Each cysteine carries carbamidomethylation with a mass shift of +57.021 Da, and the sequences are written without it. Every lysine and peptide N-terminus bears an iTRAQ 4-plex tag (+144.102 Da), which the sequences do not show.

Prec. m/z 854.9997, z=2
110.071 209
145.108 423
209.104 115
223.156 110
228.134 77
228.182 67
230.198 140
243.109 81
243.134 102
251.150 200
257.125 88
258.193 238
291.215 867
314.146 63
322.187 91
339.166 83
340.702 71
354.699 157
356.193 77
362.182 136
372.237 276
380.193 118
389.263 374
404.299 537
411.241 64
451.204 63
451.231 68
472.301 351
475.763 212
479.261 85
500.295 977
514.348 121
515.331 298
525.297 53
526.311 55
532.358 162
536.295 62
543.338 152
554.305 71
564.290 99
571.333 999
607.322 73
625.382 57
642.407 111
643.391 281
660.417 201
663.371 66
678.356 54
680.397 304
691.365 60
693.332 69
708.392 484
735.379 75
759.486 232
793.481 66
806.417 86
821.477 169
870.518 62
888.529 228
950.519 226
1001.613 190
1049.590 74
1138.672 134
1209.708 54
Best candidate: LNQAHLEVQQLK (almost certain)
Elemental formula: C70[13C]6H129N21[15N]2O21; Monoisotopic mass: 1707.9875 Da; Precursor error: -1.6 ppm; Explained intensity: 88%; Bond coverage: 11 of 11
Fragment matches: {"110.071": "H immonium", "145.108": "intact tag", "209.104": "internal AH", "223.156": "internal HL-CO", "228.134": "internal VQ", "230.198": "a1+", "243.109": "internal NQ", "243.134": "internal LE", "251.150": "internal HL", "257.125": "internal QQ", "258.193": "b1+", "291.215": "y1+", "314.146": "internal NQA", "322.187": "internal AHL", "356.193": "internal VQQ", "362.182": "internal HLE-H2O", "372.237": "b2+", "380.193": "internal HLE", "404.299": "y2+", "411.241": "b6++", "451.204": "internal NQAH", "451.231": "internal AHLE", "472.301": "a3+", "475.763": "b7++", "479.261": "internal HLEV", "500.295": "b3+", "514.348": "y3-H2O+", "515.331": "y3-NH3+", "525.297": "b8++", "532.358": "y3+", "543.338": "a4+", "554.305": "b4-NH3+", "571.333": "b4+", "642.407": "y4-H2O+", "643.391": "y4-NH3+", "660.417": "y4+", "680.397": "a5+", "691.365": "b5-NH3+", "708.392": "b5+", "759.486": "y5+", "793.481": "a6+", "821.477": "b6+", "870.518": "y6-H2O+", "888.529": "y6+", "950.519": "b7+", "1001.613": "y7+", "1049.590": "b8+", "1138.672": "y8+", "1209.708": "y9+"}

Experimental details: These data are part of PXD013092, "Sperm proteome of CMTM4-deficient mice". Source species: Mus musculus. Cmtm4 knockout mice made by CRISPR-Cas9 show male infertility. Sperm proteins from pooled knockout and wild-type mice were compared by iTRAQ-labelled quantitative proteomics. Recorded for this sample: material: sperm; itraq mix: Cmtm4 knockout and wild type. Proteolysis: trypsin. Note that the instrument was Q Exactive.